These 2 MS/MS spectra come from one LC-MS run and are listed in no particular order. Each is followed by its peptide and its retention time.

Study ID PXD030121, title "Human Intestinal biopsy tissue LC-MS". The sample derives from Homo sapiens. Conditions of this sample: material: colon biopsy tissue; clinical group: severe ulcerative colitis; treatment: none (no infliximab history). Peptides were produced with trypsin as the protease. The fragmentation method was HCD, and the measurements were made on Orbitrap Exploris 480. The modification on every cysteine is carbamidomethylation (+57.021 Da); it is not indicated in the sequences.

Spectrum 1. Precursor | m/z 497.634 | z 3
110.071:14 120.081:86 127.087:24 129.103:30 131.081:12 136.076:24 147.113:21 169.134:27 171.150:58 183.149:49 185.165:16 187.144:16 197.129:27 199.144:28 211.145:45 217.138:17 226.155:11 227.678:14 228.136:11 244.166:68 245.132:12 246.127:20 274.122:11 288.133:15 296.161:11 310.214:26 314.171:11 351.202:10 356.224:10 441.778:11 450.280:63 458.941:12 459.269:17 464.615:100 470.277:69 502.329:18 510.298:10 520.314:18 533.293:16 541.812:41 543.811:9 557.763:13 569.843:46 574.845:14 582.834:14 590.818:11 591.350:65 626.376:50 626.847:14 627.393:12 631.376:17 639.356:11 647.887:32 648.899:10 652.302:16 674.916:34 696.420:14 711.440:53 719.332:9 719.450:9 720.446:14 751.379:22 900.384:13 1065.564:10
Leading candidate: VPLVAEK(+43.01)PLKEPK
Match confidence: good, 90%
Other contenders: none
Explained peaks:
- y1, 147.11
- y2, 244.17
- y6, 711.44
- y6^2, 356.22
- y7^2, 441.78
- y9^2, 541.81
- y10^2, 591.35
- y11^2, 647.89
- y12^2, 696.42
- y12^3, 464.62
- b2, 197.13
- b3, 310.21
- y1-18, 129.10
- y2-18, 226.16
- y10-17^2, 582.83
- a2, 169.13
Retention time: 36.2 min

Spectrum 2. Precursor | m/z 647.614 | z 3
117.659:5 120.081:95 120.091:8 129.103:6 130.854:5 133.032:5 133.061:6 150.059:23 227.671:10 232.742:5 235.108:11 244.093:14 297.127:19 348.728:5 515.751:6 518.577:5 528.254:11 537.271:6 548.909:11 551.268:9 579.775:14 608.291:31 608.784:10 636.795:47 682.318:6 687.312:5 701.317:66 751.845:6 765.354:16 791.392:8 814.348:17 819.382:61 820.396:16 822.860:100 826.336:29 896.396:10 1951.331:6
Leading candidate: RQENPGHPGGAGGGEQDFM
Match confidence: firm, 99%
Other contenders: none
Explained peaks:
- y1, 150.06
- y2, 297.13
- b4, 528.25
- b6, 682.32
- b7, 819.38
- b10^2, 515.75
- b11^2, 551.27
- b12^2, 579.78
- b13^2, 608.29
- b14^2, 636.80
- b15^2, 701.32
- b16^2, 765.35
- b17^2, 822.86
- b18^2, 896.40
- b17-17^2, 814.35
- a7, 791.39
- EN internal, 244.09
- imm. F, 120.08
Retention time: 17.4 min